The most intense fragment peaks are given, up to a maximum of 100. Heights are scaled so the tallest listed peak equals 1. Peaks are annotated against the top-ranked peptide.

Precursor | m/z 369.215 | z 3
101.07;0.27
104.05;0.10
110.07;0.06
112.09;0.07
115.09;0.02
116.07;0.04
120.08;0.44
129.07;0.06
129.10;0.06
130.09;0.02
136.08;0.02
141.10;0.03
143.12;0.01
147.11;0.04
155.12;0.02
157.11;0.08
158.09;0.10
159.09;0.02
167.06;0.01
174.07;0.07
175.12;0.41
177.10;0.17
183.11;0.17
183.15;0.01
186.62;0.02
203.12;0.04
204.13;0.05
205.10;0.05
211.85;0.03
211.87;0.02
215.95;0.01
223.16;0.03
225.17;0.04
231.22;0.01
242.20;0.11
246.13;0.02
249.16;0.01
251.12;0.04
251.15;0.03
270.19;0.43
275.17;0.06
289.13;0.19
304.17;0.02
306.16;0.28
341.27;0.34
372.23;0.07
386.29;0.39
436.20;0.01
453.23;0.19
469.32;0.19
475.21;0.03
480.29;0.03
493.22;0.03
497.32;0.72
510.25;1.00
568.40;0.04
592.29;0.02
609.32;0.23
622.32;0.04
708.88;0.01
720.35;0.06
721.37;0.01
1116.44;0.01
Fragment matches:
* 175.12 = y1
* 306.16 = y2
* 453.23 = y3
* 510.25 = y4
* 609.32 = y5
* 270.19 = b2
* 497.32 = b4
* 249.16 = b4 2+
* 157.11 = y1-H2O
* 158.09 = y1-NH3
* 289.13 = y2-NH3
* 436.20 = y3-NH3
* 493.22 = y4-NH3
* 592.29 = y5-NH3
* 720.35 = y6-NH3
* 480.29 = b4-NH3
* 242.20 = a2
* 341.27 = a3
* 469.32 = a4
* 177.10 = int. GF-CO
* 205.10 = int. GF
* 304.17 = int. VGF
* 101.07 = imm Q
* 104.05 = imm M
* 112.09 = imm R-NH3
* 120.08 = imm F
Top candidate: RLVQVGFMR [0.99]
Chemical formula: C49H84N16O11S | Calculated mass: 1104.6226 Da | Share of listed intensity explained: 77% | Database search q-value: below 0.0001 | Protein: Inositol 2-dehydrogenase/D-chiro-inositol 3-dehydrogenase (iolG, P26935) | Position in protein: 119-127 | Taxon: Bacillus subtilis | Order not shown by the fragments: R1-L2, V3-Q4

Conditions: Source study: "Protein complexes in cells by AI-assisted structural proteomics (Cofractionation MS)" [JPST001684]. The biological source of the sample is Bacillus subtilis subsp. subtilis str. 168. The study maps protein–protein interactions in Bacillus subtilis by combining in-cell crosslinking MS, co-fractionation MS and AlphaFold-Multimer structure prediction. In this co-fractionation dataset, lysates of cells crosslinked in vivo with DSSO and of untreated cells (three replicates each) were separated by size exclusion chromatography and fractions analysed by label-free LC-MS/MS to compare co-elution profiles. Conditions of this sample: strain: 168. Digestion: trypsin. The measurements were made on Q Exactive.